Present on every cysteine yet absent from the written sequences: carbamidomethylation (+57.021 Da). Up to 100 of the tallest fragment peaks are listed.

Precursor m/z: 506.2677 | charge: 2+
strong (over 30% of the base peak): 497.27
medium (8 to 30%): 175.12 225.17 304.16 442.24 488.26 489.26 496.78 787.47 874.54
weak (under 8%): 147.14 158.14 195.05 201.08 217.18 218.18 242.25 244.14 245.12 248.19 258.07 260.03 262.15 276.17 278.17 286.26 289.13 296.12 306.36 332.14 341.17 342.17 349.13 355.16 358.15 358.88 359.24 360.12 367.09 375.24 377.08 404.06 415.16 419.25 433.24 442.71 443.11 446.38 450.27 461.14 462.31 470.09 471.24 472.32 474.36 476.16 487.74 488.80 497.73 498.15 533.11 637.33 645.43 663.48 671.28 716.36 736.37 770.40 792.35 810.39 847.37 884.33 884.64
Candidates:
1. HSAAGNVVTR: 0.98
Modifications: none; Chemical formula: C41H70N16O14; Monoisotopic mass: 1010.5257 Da; Cleavages seen: 5 of 9; Organism: Prymnesium parvum; Observed mass: 1010.521 Da; Stretches of unproven order: G5-T9
Identified fragments: {"175.12": "y1", "645.43": "y6", "716.36": "y7", "787.47": "y8", "874.54": "y9", "225.17": "b2", "367.09": "b4", "770.40": "y8-NH3", "349.13": "b4-H2O", "497.27": "parent-H2O++"}

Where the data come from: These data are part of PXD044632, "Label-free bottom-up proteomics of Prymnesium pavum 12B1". The biological source of the sample is Prymnesium parvum. Conditions of this sample: strain: 12B1; material: lyophilized cell pellet; extract: tryptic peptides (urea/SDS lysate). Proteolysis: trypsin. Instrument = Orbitrap Fusion; fragmentation = CID. Expect fragment mass errors of up to 0.5 m/z.